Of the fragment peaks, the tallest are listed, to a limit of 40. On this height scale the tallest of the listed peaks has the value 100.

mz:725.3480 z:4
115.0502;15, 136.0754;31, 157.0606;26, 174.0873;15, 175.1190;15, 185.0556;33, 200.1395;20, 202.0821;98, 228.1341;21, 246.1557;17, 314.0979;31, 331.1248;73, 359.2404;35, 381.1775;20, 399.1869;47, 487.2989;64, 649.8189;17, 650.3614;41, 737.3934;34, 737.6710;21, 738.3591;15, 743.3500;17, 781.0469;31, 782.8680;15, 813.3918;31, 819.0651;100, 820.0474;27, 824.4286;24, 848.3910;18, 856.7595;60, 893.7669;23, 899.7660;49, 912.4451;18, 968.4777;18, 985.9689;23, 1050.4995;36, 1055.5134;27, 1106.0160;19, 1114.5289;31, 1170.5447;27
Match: SNEINLQEFKMHEKDSGSSSYQIAR (99%)
Modifications: none; Elemental formula: C122H192N36O44S; Monoisotopic mass: 2897.3614 Da; Bonds covered: 21 of 24; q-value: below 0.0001; Protein match: Small ribosomal subunit protein uS15 (rpsO, B2UNB0); Protein's organism: Akkermansia muciniphila; Residues whose order the peaks leave open: S1-N2, H12-E13, G17-S18
Fragment assignments:
imm Y	136.0754
a2	174.0873
y1	175.1190
b2-NH3	185.0556
internal-IN-CO	200.1395
b2	202.0821
internal-IN	228.1341
y2	246.1557
b3-NH3	314.0979
b3	331.1248
y3	359.2404
y4	487.2989
y12 2+	649.8189
y5	650.3614
y6	737.3934
y19 3+	743.3500
y20 3+	781.0469
y14 2+	782.8680
y21 3+	819.0651
y7	824.4286
y15 2+	848.3910
y22 3+	856.7595
y23 3+	899.7660
y16 2+	912.4451
y9	968.4777
y17 2+	985.9689
y18 2+	1050.4995
y10	1055.5134
y19-NH3 2+	1106.0160
y19 2+	1114.5289
y11	1170.5447

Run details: The specimen is from Akkermansia muciniphila ATCC BAA-835. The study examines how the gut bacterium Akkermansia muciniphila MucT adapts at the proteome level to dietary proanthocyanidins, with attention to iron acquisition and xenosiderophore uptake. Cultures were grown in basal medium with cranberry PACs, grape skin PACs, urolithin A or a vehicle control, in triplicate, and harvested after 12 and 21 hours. Recorded for this sample: strain: MucT (ATCC BAA-835); material: cells; medium: basal medium; treatment: vehicle control; time: 12 h. Proteolytic enzyme: trypsin. The peptide ions were fragmented by HCD; the mass spectrometer was Orbitrap Exploris 480.